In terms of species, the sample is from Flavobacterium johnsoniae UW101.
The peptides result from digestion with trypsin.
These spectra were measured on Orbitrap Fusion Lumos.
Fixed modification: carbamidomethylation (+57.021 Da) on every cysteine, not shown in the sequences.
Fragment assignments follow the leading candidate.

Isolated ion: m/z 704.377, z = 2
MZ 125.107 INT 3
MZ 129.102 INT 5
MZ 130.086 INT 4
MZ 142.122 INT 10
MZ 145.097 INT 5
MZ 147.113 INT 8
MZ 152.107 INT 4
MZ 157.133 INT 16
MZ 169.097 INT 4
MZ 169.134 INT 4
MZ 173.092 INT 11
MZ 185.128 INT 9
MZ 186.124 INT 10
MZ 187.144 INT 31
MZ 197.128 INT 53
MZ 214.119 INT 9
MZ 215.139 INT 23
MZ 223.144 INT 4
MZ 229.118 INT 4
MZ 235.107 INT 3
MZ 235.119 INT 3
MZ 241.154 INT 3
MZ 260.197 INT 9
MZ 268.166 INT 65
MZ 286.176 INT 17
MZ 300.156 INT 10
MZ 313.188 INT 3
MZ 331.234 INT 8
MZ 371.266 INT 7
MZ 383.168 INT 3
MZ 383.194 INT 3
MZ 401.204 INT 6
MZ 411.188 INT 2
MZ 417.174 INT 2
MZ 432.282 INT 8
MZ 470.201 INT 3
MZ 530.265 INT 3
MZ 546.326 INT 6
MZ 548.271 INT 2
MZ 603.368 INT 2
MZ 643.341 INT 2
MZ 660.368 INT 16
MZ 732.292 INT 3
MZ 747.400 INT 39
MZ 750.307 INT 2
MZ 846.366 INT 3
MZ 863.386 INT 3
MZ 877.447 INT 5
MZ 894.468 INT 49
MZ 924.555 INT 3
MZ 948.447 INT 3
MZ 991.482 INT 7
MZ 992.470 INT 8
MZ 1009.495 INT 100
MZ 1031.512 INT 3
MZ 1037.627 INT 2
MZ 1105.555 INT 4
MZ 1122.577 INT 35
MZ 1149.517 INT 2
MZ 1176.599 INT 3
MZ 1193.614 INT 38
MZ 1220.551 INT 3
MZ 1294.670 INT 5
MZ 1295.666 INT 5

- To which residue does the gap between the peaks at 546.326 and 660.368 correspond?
  The gap equals 114.042 and corresponds to asparagine (N), which has a residue mass of 114.043.

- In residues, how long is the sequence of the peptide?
  Peptide length = 13 residues.

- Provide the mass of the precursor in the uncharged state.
  First m/z − 1.00728, then × 2: 1406.739 Da.

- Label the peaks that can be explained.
  y1 = 147.113; y2 = 260.197; y3 = 331.234; y4 = 432.282; y5 = 546.326; y6 = 660.368; y7 = 747.400; y8 = 894.468; y9 = 1009.495; y10 = 1122.577; y11 = 1193.614; y12 = 1294.670; b2 = 215.139; b3 = 286.176; y1-H2O = 129.102; y1-NH3 = 130.086; y8-NH3 = 877.447; y9-H2O = 991.482; y9-NH3 = 992.470; y10-NH3 = 1105.555; y11-NH3 = 1176.599; b2-H2O = 197.128; b3-H2O = 268.166; b6-H2O = 643.341; a2 = 187.144; TA-CO internal = 145.097; AL-CO internal = 157.133; TA internal = 173.092; AL internal = 185.128; LD internal = 229.118; FS internal = 235.107; ALD internal = 300.156; TALD internal = 401.204; SNNT internal = 417.174; y12 isotope = 1295.666

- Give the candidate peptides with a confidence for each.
  1. LTALDFSNNTALK [high]

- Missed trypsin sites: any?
  None present.

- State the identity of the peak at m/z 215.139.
  m/z 215.139 is due to b2, that is, the first 2 residues (LT), charge 1+.

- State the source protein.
  Secretion system C-terminal sorting domain-containing protein (Fjoh_1188, A5FKP5), residues 129 to 141.